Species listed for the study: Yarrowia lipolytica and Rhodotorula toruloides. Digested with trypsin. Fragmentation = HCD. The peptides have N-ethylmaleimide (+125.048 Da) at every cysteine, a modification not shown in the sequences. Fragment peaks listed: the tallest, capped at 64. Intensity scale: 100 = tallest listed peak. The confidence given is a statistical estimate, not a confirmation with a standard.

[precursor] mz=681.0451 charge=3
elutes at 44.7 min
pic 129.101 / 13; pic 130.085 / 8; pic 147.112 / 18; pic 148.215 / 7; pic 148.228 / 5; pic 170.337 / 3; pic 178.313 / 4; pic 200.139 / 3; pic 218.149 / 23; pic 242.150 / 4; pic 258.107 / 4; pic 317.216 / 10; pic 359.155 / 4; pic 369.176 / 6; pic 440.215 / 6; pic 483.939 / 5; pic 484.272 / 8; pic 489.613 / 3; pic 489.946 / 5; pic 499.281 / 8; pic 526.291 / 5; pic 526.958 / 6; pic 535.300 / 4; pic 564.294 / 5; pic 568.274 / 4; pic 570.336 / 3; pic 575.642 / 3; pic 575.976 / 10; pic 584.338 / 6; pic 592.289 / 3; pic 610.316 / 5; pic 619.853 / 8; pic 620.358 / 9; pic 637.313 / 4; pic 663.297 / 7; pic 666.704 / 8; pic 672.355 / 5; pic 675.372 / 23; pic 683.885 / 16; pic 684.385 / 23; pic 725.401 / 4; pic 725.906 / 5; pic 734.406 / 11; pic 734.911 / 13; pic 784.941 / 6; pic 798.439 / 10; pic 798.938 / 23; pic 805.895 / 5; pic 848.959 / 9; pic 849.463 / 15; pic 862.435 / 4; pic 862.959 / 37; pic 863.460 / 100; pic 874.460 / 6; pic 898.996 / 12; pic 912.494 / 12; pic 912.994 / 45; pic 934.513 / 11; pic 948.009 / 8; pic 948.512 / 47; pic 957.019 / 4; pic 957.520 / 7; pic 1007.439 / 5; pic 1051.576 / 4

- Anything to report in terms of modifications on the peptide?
  The answer is no.

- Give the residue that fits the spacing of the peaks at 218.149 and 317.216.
  The separation is 99.067, consistent with valine (V) at residue mass 99.068.

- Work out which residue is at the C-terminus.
  Lysine [K].

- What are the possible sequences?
  * ITRRPLMEAVAQTQEVAK (prob. 99%)

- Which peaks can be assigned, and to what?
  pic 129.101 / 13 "y1-H2O"; pic 130.085 / 8 "y1-NH3"; pic 147.112 / 18 "y1"; pic 148.215 / 7 "n/a"; pic 148.228 / 5 "n/a"; pic 170.337 / 3 "n/a"; pic 178.313 / 4 "n/a"; pic 200.139 / 3 "y2-H2O"; pic 218.149 / 23 "y2"; pic 242.150 / 4 "internal AVA"; pic 258.107 / 4 "n/a"; pic 317.216 / 10 "y3"; pic 359.155 / 4 "internal TQE"; pic 369.176 / 6 "n/a"; pic 440.215 / 6 "n/a"; pic 483.939 / 5 "n/a"; pic 484.272 / 8 "n/a"; pic 489.613 / 3 "n/a"; pic 489.946 / 5 "n/a"; pic 499.281 / 8 "b8 2+"; pic 526.291 / 5 "b9-NH3 2+"; pic 526.958 / 6 "n/a"; pic 535.300 / 4 "n/a"; pic 564.294 / 5 "n/a"; pic 568.274 / 4 "n/a"; pic 570.336 / 3 "n/a"; pic 575.642 / 3 "n/a"; pic 575.976 / 10 "n/a"; pic 584.338 / 6 "b10 2+"; pic 592.289 / 3 "n/a"; pic 610.316 / 5 "n/a"; pic 619.853 / 8 "b11 2+"; pic 620.358 / 9 "b11 2+ M+1"; pic 637.313 / 4 "n/a"; pic 663.297 / 7 "n/a"; pic 666.704 / 8 "n/a"; pic 672.355 / 5 "n/a"; pic 675.372 / 23 "y6"; pic 683.885 / 16 "b12 2+"; pic 684.385 / 23 "b12 2+ M+1"; pic 725.401 / 4 "b13-H2O 2+"; pic 725.906 / 5 "b13-NH3 2+"; pic 734.406 / 11 "b13 2+"; pic 734.911 / 13 "b13 2+ M+1"; pic 784.941 / 6 "n/a"; pic 798.439 / 10 "b14 2+"; pic 798.938 / 23 "n/a"; pic 805.895 / 5 "n/a"; pic 848.959 / 9 "n/a"; pic 849.463 / 15 "n/a"; pic 862.435 / 4 "n/a"; pic 862.959 / 37 "b15 2+"; pic 863.460 / 100 "n/a"; pic 874.460 / 6 "y8"; pic 898.996 / 12 "n/a"; pic 912.494 / 12 "b16 2+"; pic 912.994 / 45 "n/a"; pic 934.513 / 11 "n/a"; pic 948.009 / 8 "b17 2+"; pic 948.512 / 47 "n/a"; pic 957.019 / 4 "n/a"; pic 957.520 / 7 "n/a"; pic 1007.439 / 5 "n/a"; pic 1051.576 / 4 "b9-NH3"

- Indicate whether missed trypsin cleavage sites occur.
  The count is 1, after R3.

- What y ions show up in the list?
  y1, y2, y3, y6 and y8.